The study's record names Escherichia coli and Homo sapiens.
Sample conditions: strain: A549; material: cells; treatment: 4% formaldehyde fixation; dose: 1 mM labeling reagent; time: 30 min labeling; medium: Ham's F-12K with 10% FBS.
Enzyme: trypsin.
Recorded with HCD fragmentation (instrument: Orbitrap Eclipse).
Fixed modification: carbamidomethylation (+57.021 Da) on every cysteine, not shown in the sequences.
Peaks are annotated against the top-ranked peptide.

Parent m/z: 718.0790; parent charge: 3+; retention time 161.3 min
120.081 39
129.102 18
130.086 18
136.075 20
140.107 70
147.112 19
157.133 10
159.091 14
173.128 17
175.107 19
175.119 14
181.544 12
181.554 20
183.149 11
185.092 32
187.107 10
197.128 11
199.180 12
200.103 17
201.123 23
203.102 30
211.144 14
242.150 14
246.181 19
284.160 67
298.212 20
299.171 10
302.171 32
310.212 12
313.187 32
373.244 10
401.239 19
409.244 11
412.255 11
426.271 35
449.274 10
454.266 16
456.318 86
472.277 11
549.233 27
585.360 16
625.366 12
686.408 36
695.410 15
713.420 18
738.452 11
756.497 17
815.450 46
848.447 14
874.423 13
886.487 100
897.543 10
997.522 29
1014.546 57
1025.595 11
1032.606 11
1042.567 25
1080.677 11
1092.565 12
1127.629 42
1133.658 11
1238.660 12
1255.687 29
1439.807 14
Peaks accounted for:
- 147.11: y1 +K
- 246.18: y2 +V
- 456.32: y4 +PI
- 585.36: y5 +E
- 686.41: y6 +T
- 815.45: y7 +E
- 886.49: y8 +A
- 1014.55: y9 +Q
- 1127.63: y10 +L
- 1255.69: y11 +Q
- 1439.81: y12 +K[Propionyl]
- 203.10: b2 +TT
- 302.17: b3 +V
- 401.24: b4 +V
- 472.28: b5 +A
- 713.42: b7 +QL
- 897.54: b8 +K[Propionyl]
- 449.27: b8++
- 1025.60: b9 +Q
- 129.10: y1-H2O
- 130.09: y1-NH3
- 997.52: y9-NH3
- 1238.66: y11-NH3
- 185.09: b2-H2O
- 284.16: b3-H2O
- 454.27: b5-H2O
- 695.41: b7-H2O
- 625.37: b11-NH3++
- 175.11: a2
- 373.24: a4
- 173.13: int(TV-CO)
- 183.15: int(PI-CO)
- 200.10: int(AQ)
- 201.12: int(TV)
- 211.14: int(PI)
- 242.15: int(QL)
- 298.21: int(LK[Propionyl])
- 299.17: int(VAQ)
- 310.21: int(PIV)
- 313.19: int(K[Propionyl]Q)
- 412.26: int(VAQL)
- 426.27: int(QLK[Propionyl])
Proposed sequence: TTVVAQLK[Propionyl]QLQAETEPIVK
Confidence in the match: good
Other possibilities: none found
PTMs: propionylation on K8 | Calculated mass: 2151.2151 Da | Share of listed intensity explained: 73% | Backbone bonds with an ion: 15 of 18 | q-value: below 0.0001 | Protein match: Eukaryotic translation initiation factor 3 subunit E (EIF3E, P60228) | Taxon: Homo sapiens | Stretches of unproven order: Q6-L7, P16-I17